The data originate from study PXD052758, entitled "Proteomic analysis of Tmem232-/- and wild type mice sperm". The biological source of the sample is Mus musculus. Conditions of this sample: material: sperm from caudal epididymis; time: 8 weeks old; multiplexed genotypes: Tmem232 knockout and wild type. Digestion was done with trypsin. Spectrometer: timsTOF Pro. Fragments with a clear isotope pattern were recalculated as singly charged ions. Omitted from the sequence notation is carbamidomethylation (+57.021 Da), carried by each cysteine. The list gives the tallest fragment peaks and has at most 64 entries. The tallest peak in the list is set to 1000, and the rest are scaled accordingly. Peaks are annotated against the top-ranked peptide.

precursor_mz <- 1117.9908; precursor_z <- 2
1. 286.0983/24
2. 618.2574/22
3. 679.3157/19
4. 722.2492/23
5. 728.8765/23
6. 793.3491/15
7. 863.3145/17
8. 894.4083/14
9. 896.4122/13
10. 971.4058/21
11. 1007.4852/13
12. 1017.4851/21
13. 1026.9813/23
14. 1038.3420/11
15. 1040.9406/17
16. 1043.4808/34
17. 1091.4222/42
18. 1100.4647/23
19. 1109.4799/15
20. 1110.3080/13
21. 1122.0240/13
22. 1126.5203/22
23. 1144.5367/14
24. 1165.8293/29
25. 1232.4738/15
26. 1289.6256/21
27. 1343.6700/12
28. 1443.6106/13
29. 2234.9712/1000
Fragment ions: 679.3157 [y5], 793.3491 [y6], 863.3145 [b6], 894.4083 [y7], 1007.4852 [y8], 1091.4222 [b8], 1109.4799 [parent-17^2+], 1126.5203 [y9-18], 1144.5367 [y9], 2234.9712 [parent]
Top candidate: YCCEHLLDHITNNQDFR
ID confidence: 90%
Monoisotopic mass: 2233.9633 Da
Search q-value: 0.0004
From protein: Protein phosphatase 1A (Ppm1a, P49443)
Organism: Mus musculus
Measured neutral mass: 2233.967 Da
Stretches of unproven order: Y1-L6, L7-D8, N13-R17